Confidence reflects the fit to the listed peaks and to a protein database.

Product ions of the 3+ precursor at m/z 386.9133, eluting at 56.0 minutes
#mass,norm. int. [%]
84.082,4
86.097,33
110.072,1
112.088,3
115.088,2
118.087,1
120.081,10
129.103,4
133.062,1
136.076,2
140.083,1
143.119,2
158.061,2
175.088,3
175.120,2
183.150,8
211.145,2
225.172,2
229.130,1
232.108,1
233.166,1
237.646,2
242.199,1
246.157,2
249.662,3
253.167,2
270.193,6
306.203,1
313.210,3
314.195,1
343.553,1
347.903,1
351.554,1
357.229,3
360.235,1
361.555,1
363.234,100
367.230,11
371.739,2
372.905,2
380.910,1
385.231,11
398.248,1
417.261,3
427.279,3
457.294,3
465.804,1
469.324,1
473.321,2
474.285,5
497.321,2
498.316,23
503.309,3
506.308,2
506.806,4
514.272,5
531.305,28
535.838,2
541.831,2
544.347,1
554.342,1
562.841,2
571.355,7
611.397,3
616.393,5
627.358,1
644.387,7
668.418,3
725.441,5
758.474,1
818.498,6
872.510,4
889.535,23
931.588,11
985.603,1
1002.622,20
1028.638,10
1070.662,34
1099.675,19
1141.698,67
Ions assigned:
86.097 imm. L/I
531.305 b5
889.535 y8
498.316 y4-NH3
1002.622 y9
385.231 y3-NH3
120.081 imm. F
644.387 b6
270.193 b2
514.272 b5-NH3
474.285 b4
725.441 y7-NH3
616.393 a6
872.510 y8-NH3
503.309 a5
457.294 b8 2+
611.397 y5-NH3
668.418 y6-NH3
112.088 imm. R-NH3
249.662 y4-NH3 2+
417.261 b3
371.739 y7 2+
246.157 y2
253.167 b2-NH3
237.646 b4 2+
985.603 y9-NH3
306.203 y5-NH3 2+
242.199 a2
380.910 precursor-H2O 3+
229.130 y2-NH3
627.358 b6-NH3
Assignment: RLFGGLLRRA - almost certain
Mods: none | Monoisotopic mass: 1157.7145 Da | Backbone bonds with an ion: 7 of 9 | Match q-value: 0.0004 | Protein: Cartilage-associated protein (CRTAP, O75718) | Residues: 107-116

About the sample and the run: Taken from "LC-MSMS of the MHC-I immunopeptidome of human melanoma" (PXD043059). The sample is from Homo sapiens. Recorded for this sample: extract: MHC class I immunoprecipitated peptides. Sample preparation did not include digestion with a protease. The instrument in this experiment was orbitrap.